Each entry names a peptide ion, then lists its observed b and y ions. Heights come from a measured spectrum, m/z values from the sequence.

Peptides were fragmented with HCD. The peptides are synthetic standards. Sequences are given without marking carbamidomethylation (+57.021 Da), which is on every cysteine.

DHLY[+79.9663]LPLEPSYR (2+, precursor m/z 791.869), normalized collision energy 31
175.119	70 <y1>
253.093	890 <b2>
338.182	40 <y2>
366.177	430 <b3>
431.227	10 <y7(2+)>
522.267	600 <y4>
609.207	550 <b4>
651.310	170 <y5>
722.291	350 <b5>
734.355	150 <y11(2+)>
764.394	50 <y6>
819.344	20 <b6>
861.446	1000 <y7>
932.428	30 <b7>
974.531	360 <y8>
1061.470	90 <b8>
1217.560	440 <y9>
1330.644	370 <y10>

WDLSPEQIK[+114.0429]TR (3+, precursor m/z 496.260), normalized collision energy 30
175.119	120 <y1>
259.656	30 <y3(2+)>
276.167	340 <y2>
302.114	190 <b2>
316.198	110 <y4(2+)>
380.227	30 <y5(2+)>
415.198	80 <b3>
493.275	750 <y7(2+)>
502.230	140 <b4>
518.305	1000 <y3>
536.791	250 <y8(2+)>
593.333	20 <y9(2+)>
599.282	70 <b5>
631.389	860 <y4>
650.846	20 <y10(2+)>
728.325	110 <b6>
759.447	500 <y5>
856.384	50 <b7>
888.490	100 <y6>
985.543	160 <y7>
1072.575	30 <y8>

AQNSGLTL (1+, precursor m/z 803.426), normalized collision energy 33
200.103	1000 <b2>
233.150	330 <y2>
314.146	410 <b3>
401.178	240 <b4>
458.199	230 <b5>
571.283	230 <b6>
604.330	70 <y6>
672.331	120 <b7>

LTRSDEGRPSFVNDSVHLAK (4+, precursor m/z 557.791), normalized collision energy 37
147.113	240 <y1>
186.124	20 <b3(2+)>
215.139	50 <b2>
218.150	160 <y2>
234.650	180 <y4(2+)>
284.184	30 <y5(2+)>
327.700	60 <y6(2+)>
331.234	200 <y3>
385.214	30 <y7(2+)>
458.236	160 <b8(2+)>
468.293	400 <y4>
525.590	30 <b14(3+)>
550.278	470 <b10(2+)>
567.361	110 <y5>
573.299	280 <b5>
623.812	1000 <b11(2+)>
633.310	50 <b17(3+)>
654.393	130 <y6>
673.347	340 <b12(2+)>
702.342	100 <b6>
705.691	20 <y19(3+)>
730.368	230 <b13(2+)>
769.420	120 <y7>
787.882	550 <b14(2+)>
831.398	220 <b15(2+)>
880.932	190 <b16(2+)>
883.463	150 <y8>
949.461	40 <b17(2+)>

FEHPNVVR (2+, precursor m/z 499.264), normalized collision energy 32
175.119	80 <y1>
277.118	20 <b2>
292.679	40 <y5(2+)>
361.209	330 <y6(2+)>
373.256	10 <y3>
414.177	180 <b3>
425.730	30 <y7(2+)>
487.299	50 <y4>
584.352	1000 <y5>
721.410	190 <y6>
724.341	20 <b6>
850.453	20 <y7>

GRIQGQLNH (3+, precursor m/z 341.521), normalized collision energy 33
156.077	1000 <y1>
214.130	760 <b2>
270.120	320 <y2>
327.214	250 <b3>
383.204	170 <y3>
455.272	120 <b4>
512.294	240 <b5>
568.284	30 <y5>
640.353	30 <b6>

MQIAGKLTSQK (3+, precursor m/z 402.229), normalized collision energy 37
147.113	580 <y1>
260.106	730 <b2>
275.171	200 <y2>
352.719	90 <y6(2+)>
362.203	680 <y3>
373.190	60 <b3>
381.229	160 <y7(2+)>
416.748	260 <y8(2+)>
463.251	1000 <y4>
473.290	20 <y9(2+)>
576.335	800 <y5>
704.430	120 <y6>
761.452	420 <y7>
832.489	500 <y8>

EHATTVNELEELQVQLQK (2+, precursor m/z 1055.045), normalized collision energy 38
147.113	80 <y1>
267.109	1000 <b2>
275.171	150 <y2>
338.146	590 <b3>
388.255	160 <y3>
439.194	130 <b4>
516.314	170 <y4>
615.382	180 <y5>
627.286	50 <b11(2+)>
639.310	50 <b6>
743.441	40 <y6>
856.525	40 <y7>
882.395	130 <b8>
985.568	40 <y8>
995.479	40 <b9>
1124.522	50 <b10>
1253.564	40 <b11>

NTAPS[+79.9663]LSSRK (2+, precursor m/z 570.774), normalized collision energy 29
147.113	80 <y1>
216.098	1000 <b2>
287.135	220 <b3>
427.710	480 <y7(2+)>
463.229	310 <y8(2+)>
477.278	130 <y4>
513.753	120 <y9(2+)>
590.362	100 <y5>
854.413	470 <y7>
925.450	160 <y8>

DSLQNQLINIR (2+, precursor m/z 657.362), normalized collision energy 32
175.119	310 <y1>
203.066	80 <b2>
288.203	140 <y2>
316.150	90 <b3>
402.246	490 <y3>
515.330	470 <y4>
628.414	440 <y5>
756.473	340 <y6>
870.516	1000 <y7>
998.574	550 <y8>

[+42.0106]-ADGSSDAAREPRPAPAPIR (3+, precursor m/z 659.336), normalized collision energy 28
175.119	385 <y1>
229.082	667 <b2>
286.103	590 <b3>
373.135	295 <b4>
439.272	167 <y8(2+)>
487.798	38 <y9(2+)>
575.194	141 <b6>
630.370	359 <y11(2+)>
646.231	154 <b7>
665.889	577 <y12(2+)>
701.407	654 <y13(2+)>
717.269	64 <b8>
758.921	628 <y14(2+)>
802.437	1000 <y15(2+)>
845.953	475 <y16(2+)>
874.464	577 <y17(2+)>
877.537	64 <y8>
931.977	500 <y18(2+)>

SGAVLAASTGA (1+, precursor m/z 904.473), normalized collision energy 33
145.061	40 <b2>
147.076	30 <y2>
216.098	630 <b3>
248.124	170 <y3>
315.166	1000 <b4>
335.156	110 <y4>
406.193	70 <y5>
428.250	630 <b5>
477.230	110 <y6>
499.287	850 <b6>
570.325	440 <b7>
590.314	80 <y7>
657.357	100 <b8>
758.404	10 <b9>
815.426	10 <b10>